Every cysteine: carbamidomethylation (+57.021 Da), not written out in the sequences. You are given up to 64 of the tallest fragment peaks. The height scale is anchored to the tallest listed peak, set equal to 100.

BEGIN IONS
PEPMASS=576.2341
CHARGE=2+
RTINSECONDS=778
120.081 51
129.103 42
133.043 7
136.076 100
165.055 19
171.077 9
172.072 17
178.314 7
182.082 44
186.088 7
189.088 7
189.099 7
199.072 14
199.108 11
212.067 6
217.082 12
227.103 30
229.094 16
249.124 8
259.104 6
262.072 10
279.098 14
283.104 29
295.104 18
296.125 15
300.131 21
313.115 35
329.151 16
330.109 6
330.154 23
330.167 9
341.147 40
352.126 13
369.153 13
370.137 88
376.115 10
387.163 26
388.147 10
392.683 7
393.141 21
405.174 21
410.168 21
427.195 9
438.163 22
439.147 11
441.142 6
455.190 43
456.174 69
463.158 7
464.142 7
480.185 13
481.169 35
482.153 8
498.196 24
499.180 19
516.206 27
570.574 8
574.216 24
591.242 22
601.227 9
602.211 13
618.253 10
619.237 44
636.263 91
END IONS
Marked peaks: immonium Y = 136.076, y5+ = 636.263, b4-H2O+ = 370.137, y1+ = 182.082, y5-NH3+ = 619.237, PENN internal = 455.190, PEN internal = 341.147, b3-H2O+ = 313.115, PE internal = 227.103, b5+ = 516.206, SNGQ internal = 387.163, b5-H2O+ = 498.196, y3+ = 410.168, NGQ internal = 300.131, y3-NH3+ = 393.141, b5-NH3+ = 499.180, NG internal = 172.072, NN internal = 229.094, y2+ = 296.125, b2-H2O+ = 199.072, y2-NH3+ = 279.098, b2+ = 217.082, PE-CO internal = 199.108, b4+ = 388.147, y5-H2O+ = 618.253, GQ internal = 186.088, a2+ = 189.088, SNG internal = 259.104
Putative IDs: {"ESNGQPENNY": "99%"}
Modified residues: none
Chemical formula: C46H66N14O21
Calculated mass: 1150.4527 Da
Mass error: +0.8 ppm
Matched intensity: 58%
Bonds covered: 6 of 9
Neutral mass: 1150.454 Da
Order not shown by the fragments: E1-S2, N3-G4, P6-E7

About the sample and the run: The sample is from Homo sapiens. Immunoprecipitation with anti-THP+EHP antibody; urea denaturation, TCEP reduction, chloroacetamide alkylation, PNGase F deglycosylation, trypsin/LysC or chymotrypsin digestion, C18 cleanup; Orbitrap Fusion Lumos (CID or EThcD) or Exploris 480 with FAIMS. The sample: method: Orbitrap Fusion Lumos, chymotrypsin digest, EThcD. Digested with chymotrypsin. Ions fragmented via HCD.